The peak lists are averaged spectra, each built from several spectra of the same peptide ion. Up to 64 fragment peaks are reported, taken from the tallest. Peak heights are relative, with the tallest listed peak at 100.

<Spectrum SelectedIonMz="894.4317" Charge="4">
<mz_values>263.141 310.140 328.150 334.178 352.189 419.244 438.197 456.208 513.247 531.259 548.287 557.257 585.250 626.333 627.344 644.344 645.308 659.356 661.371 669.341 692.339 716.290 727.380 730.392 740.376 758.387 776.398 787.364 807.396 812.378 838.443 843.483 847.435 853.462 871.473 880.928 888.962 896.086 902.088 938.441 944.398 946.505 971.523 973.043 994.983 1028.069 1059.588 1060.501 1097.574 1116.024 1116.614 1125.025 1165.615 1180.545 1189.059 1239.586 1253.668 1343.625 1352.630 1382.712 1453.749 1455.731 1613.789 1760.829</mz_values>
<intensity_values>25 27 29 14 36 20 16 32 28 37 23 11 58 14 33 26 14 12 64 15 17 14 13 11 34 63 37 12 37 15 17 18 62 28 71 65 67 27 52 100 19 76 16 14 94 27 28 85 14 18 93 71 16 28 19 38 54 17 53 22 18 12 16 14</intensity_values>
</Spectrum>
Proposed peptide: AIAGSMIGGIPETQEMLDFC(+57.02)AEHGIVADIEMIR
Estimated probability: 99%
Modified residues: carbamidomethylation on C20 | Theoretical neutral mass: 3573.6976 Da
Fragment annotation: y3 419.244 | y4 548.287 | y5 661.371 | y6 776.398 | y7 847.435 | y8 946.505 | y9 1059.588 | y10 1116.614 | y11 1253.668 | y11²⁺ 627.344 | y12 1382.712 | y13 1453.749 | y13²⁺ 727.380 | y14 1613.789 | y14²⁺ 807.396 | y15²⁺ 880.928 | y16²⁺ 938.441 | y17²⁺ 994.983 | y18²⁺ 1060.501 | y19²⁺ 1125.025 | y20²⁺ 1189.059 | y21²⁺ 1239.586 | y23²⁺ 1352.630 | y23³⁺ 902.088 | b6 531.259 | b7 644.344 | b9 758.387 | b10 871.473 | b12 1097.574 | y19-H2O²⁺ 1116.024 | y20-NH3²⁺ 1180.545 | y23-H2O²⁺ 1343.625 | b6-H2O 513.247 | b7-H2O 626.333 | b9-H2O 740.376 | b10-H2O 853.462 | a9 730.392 | a10 843.483 | internal PET-H2O 310.140 | internal PET 328.150 | internal PETQ 456.208 | internal PETQE 585.250 | internal PETQEM 716.290

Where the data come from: Biological source: Escherichia coli. Method used for fragmentation: HCD.